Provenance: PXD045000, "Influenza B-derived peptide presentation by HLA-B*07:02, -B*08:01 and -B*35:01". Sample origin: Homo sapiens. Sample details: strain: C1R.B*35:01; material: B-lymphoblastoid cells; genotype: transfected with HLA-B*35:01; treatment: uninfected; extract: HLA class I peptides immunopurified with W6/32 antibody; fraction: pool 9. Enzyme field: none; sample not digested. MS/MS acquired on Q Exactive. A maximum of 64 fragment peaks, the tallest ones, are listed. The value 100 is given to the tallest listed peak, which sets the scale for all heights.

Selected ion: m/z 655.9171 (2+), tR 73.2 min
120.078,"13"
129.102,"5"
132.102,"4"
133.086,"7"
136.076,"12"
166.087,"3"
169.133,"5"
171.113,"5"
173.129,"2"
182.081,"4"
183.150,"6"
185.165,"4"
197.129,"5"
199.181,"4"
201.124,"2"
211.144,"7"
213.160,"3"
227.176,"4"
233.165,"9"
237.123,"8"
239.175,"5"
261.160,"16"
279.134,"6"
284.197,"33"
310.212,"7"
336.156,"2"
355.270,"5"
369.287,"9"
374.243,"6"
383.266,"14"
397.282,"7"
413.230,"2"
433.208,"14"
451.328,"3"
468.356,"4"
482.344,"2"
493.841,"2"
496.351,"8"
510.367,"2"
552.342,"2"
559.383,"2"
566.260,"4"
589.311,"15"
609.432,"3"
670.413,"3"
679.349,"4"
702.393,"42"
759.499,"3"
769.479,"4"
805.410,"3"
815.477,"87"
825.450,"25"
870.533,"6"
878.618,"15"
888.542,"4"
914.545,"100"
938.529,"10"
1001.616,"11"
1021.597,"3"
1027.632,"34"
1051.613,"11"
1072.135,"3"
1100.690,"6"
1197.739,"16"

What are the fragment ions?
182.081: y1 +Y
279.134: y2 +P
336.156: y3 +G
433.208: y4 +P
589.311: y5 +R
702.393: y6 +L
815.477: y7 +I
914.545: y8 +V
1027.632: y9 +L
1197.739: y11 +GL
171.113: b2 +LG
284.197: b3 +L
397.282: b4 +L
496.351: b5 +V
609.432: b6 +I
878.618: b8 +LR
369.287: a4
468.356: a5
185.165: int(LV-CO)
199.181: int(LL-CO)
213.160: int(LV)
227.176: int(LL)
383.266: int(GLLV)
482.344: int(VILR)
136.076: imm Y

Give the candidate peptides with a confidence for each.
LGLLVILRPGPY
Reliability: near certain
Other possibilities: nothing close